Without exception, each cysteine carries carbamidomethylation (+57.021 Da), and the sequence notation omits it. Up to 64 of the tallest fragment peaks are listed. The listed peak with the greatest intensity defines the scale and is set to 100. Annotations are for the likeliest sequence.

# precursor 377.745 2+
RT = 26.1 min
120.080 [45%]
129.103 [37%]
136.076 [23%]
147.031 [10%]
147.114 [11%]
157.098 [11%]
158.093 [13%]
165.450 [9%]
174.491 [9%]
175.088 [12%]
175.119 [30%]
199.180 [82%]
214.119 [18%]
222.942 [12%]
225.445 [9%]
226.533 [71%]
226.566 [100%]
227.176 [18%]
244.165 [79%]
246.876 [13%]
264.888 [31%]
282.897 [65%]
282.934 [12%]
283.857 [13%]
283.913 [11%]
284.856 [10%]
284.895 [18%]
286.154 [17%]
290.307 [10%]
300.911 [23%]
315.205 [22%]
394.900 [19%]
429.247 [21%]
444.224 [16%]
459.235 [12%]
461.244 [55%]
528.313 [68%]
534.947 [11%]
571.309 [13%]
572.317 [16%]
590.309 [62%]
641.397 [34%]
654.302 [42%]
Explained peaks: 147.11 y1 +K, 244.17 y2 +P, 315.21 y3 +A, 429.25 y4 +N, 528.31 y5 +V, 641.40 y6 +L, 227.18 b2 +LL, 129.10 y1-H2O, 199.18 a2
Peptide: LLVNAPK
Match confidence: secure
Not ruled out: none close
Chemical formula: C35H63N9O9
Calculated mass: 753.4749 Da
Bond coverage: 6 of 6
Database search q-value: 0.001
From protein: Amidohydrolase-related domain-containing protein (FOMPIDRAFT_124868, S8FYT3)
Residues whose order the peaks leave open: none

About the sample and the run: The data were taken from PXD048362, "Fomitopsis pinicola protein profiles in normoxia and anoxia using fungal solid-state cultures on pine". The biological material was derived from Fomitopsis pinicola. Proteins were digested with trypsin. Acquisition instrument: Orbitrap Exploris 480.